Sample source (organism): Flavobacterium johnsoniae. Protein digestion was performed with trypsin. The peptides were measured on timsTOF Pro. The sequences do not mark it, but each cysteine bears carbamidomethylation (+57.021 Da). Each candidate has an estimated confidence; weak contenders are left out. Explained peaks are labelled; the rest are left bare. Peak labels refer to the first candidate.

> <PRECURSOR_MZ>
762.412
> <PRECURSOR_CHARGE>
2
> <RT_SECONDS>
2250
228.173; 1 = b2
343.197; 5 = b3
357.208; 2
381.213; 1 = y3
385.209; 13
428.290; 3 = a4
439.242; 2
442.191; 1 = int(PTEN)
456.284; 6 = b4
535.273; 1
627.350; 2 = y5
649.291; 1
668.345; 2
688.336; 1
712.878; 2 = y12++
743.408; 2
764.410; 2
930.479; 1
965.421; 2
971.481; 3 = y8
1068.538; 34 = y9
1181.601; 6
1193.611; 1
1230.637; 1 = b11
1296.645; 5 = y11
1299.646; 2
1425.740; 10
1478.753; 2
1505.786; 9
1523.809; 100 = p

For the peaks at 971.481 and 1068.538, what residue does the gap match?
The gap amounts to 97.057; the matching residue is proline (P) at residue mass 97.053.

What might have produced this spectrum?
1. VKDLPTENVFSFK: 0.99

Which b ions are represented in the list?
b2, b3, b4 and b11.

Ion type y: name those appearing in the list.
y3, y5, y8, y9, y11 and y12.

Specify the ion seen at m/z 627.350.
Ion y5 is the peak at m/z 627.350: the last 5 residues (VFSFK), charge 1+.

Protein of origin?
Phosphate ABC transporter substrate-binding protein, PhoT family (SAMN05444388_1118, A0A1M7ESP7), residues 171 to 183.